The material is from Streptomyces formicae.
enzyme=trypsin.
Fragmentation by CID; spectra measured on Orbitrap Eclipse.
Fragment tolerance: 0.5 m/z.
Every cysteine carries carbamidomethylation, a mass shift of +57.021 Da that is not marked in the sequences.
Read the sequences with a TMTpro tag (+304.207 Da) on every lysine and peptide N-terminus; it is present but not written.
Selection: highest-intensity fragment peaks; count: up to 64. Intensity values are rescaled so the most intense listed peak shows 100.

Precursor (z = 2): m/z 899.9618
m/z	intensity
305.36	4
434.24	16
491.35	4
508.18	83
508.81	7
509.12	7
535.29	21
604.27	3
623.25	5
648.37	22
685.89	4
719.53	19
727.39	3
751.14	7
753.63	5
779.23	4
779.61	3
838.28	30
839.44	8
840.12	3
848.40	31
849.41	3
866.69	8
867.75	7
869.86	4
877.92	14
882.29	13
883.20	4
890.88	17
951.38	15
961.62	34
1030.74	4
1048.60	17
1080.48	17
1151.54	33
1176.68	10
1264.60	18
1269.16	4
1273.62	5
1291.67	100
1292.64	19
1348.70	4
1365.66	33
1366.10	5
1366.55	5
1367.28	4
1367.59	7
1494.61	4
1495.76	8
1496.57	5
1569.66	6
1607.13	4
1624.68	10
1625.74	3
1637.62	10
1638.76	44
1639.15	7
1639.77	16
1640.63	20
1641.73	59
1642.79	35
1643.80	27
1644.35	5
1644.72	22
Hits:
1. ETLAEISGADGFER - secure, 99%
Modifications: only the fixed ones
Molecular formula: C71[13C]7H124N18[15N]2O28
Calculated monoisotopic mass: 1797.9069 Da
Error: +1.2 ppm
Intensity explained: 60%
Protein: Helicase, SNF2/RAD54 family (KY5_0550, A0A291Q233)
Protein positions: 741-754
Species: Streptomyces formicae
Residues the ladder does not order: G8-A9
Peak assignments:
| m/z | ion |
|---|---|
| 1291.67 | b10 |
| 508.18 | y4 |
| 961.62 | b6 |
| 1365.66 | y13 |
| 1151.54 | y11 |
| 848.40 | b5 |
| 838.28 | y8 |
| 648.37 | b3 |
| 535.29 | b2 |
| 1292.64 | b10 iso1 |
| 719.53 | b4 |
| 1264.60 | y12 |
| 1048.60 | b7 |
| 890.88 | p-H2O²⁺ |
| 1080.48 | y10 |
| 434.24 | b1 |
| 951.38 | y9 |
| 1176.68 | b9 |
| 1624.68 | b13 |
| 839.44 | y8 iso1 |
| 1495.76 | b12 |
| 623.25 | y5 |
| 1273.62 | b10-H2O |
| 1496.57 | b12 iso1 |
| 1348.70 | b11 |
| 491.35 | y4-NH3 |
| 849.41 | b5 iso1 |
| 1625.74 | b13 iso1 |